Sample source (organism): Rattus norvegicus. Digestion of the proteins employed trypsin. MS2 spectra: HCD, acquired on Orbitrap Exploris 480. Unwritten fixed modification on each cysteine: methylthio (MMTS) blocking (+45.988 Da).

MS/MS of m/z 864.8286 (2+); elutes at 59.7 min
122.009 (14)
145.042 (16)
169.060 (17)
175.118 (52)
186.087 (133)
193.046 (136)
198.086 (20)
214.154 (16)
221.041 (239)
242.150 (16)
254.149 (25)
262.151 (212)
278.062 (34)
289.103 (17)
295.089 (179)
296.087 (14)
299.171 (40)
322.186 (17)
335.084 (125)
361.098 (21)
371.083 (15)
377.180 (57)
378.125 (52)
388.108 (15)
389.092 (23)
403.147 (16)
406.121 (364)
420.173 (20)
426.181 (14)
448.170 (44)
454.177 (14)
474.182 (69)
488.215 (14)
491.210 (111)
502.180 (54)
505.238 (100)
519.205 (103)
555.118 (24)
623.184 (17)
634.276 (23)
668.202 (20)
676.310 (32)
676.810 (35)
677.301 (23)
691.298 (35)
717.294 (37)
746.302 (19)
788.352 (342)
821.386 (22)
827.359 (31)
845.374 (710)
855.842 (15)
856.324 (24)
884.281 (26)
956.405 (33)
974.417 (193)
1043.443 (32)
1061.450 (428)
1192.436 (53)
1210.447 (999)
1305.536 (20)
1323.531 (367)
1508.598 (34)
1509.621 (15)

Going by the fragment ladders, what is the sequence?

For the precursor at m/z 864.8286 in charge state 2+, the neutral mass is 1727.643 Da.

y ladder from the C-terminus, baseline water + proton = 19.018:
y1 175.118: +156.100 = R
y2 262.151: +87.033 = S
y3 377.180: +115.029 = D
y4 505.238: +128.058 = Q
y5 634.276: +129.038 = E
y6 691.298: +57.022 = G
y7 788.352: +97.054 = P
y8 845.374: +57.022 = G
y9 974.417: +129.043 = E
y10 1061.450: +87.033 = S
y11 1210.447: +148.997 = C(+45.99)
y12 1323.531: +113.084 = L/I
y14 1508.598: +185.067 = possibly A + N, or G + Q (order not shown)
Whole peptide (MH+) minus the last y ion: 220.05 = possibly A + C(+45.99) (order not shown)

With a proton (1.007) as the starting point, the b ladder from the N-terminus reads:
b2 221.041: +220.034 = possibly A + C(+45.99) (order not shown)
b3 278.062: +57.021 = G
b4 406.121: +128.059 = Q
b5 519.205: +113.084 = L/I
b6 668.202: +148.997 = C(+45.99)
b8 884.281: +216.079 = possibly D + T, or E + S (order not shown)

Sequence with mass gaps: [gap 220.034]GQLCSEGPGEQDSR. I and L are not distinguished.

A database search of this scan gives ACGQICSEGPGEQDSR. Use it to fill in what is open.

- AC[Methylthio]: calculated 220.034, observed 220.034
Calculated mass 1727.637 Da; observed 1727.643 Da.

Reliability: very high, 99%
Matched peaks: y11 (1210.447), y8 (845.374), y10 (1061.450), y12 (1323.531), b4 (406.121), y7 (788.352), b2 (221.041), y2 (262.151), y9 (974.417), a2 (193.046), int(GQ) (186.087), int(CGQ) (335.084), a5 (491.210), b5 (519.205), y4 (505.238), y3 (377.180), b5-17 (502.180), y11-18 (1192.436), y1 (175.118), a4 (378.125), int(CGQI) (448.170), int(GQI) (299.171), y13-18(2+) (717.294), y6 (691.298), y14 (1508.598), b3 (278.062), y9-18 (956.405), y10-18 (1043.443), y8-18 (827.359), b8 (884.281), b4-17 (389.092), y5 (634.276), b6 (668.202), y14-17(2+) (746.302), int(QI) (242.150), int(QI-28) (214.154), b4-18 (388.108)